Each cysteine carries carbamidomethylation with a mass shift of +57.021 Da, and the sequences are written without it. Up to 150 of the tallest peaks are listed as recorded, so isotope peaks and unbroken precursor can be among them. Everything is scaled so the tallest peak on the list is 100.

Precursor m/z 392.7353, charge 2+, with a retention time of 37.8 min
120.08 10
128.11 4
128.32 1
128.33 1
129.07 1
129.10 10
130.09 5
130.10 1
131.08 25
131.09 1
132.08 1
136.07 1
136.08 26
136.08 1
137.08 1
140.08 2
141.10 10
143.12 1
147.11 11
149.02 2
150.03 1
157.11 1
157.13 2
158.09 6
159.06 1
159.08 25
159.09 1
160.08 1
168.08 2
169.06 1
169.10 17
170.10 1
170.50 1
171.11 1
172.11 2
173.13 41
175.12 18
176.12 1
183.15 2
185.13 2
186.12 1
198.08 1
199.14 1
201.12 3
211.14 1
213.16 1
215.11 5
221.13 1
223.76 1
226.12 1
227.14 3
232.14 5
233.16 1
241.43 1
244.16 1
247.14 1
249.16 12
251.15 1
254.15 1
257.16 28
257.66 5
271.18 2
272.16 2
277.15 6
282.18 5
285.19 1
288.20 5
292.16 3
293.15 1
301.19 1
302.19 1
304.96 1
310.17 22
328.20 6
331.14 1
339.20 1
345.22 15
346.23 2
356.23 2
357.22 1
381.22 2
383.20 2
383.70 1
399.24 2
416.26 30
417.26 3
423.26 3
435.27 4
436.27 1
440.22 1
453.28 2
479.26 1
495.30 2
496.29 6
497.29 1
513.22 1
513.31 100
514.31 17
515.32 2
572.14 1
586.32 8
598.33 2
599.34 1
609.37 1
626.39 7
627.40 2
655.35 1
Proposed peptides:
1) SALPALGR (99%)
Elemental formula: C34H61N11O10
Calculated monoisotopic mass: 783.4603 Da
Intensity explained: 62%
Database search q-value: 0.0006
Protein's organism: Mus musculus
Measured neutral mass: 783.456 Da
Matched peaks: a2 (131.08); a2 iso1 (132.08); internal-PA-28 (141.10); internal-LG-28 (143.12); y1-18 (157.11); internal-AL-28 (157.13); y1-17 (158.09); b2 (159.08); b2 iso1 (160.08); internal-PA (169.10); internal-PA iso1 (170.10); internal-LG (171.11); y1 (175.12); y1 iso1 (176.12); internal-LP-28 (183.15); internal-AL (185.13); internal-LP (211.14); y2-17 (215.11); y2 (232.14); a3 (244.16); b3-18 (254.15); y5^2+ (257.16); y5^2+ iso1 (257.66); b3 (272.16); internal-ALP (282.18); y3-17 (328.20); internal-PALG (339.20); y3 (345.22); y3 iso1 (346.23); y4-17 (399.24); y4 (416.26); y4 iso1 (417.26); y5-17 (496.29); y5-17 iso1 (497.29); y5 (513.31); y5 iso1 (514.31); y5 iso2 (515.32); y6-17 (609.37); y6 (626.39); y6 iso1 (627.40)

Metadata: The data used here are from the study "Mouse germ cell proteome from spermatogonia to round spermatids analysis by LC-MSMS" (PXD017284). organism=Mus musculus. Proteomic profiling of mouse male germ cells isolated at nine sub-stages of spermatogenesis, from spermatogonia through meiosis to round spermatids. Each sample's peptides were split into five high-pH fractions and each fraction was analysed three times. The sample: material: male germ cells; fraction: fraction 4. Digest: trypsin. MS2 spectra: HCD, acquired on Q Exactive HF.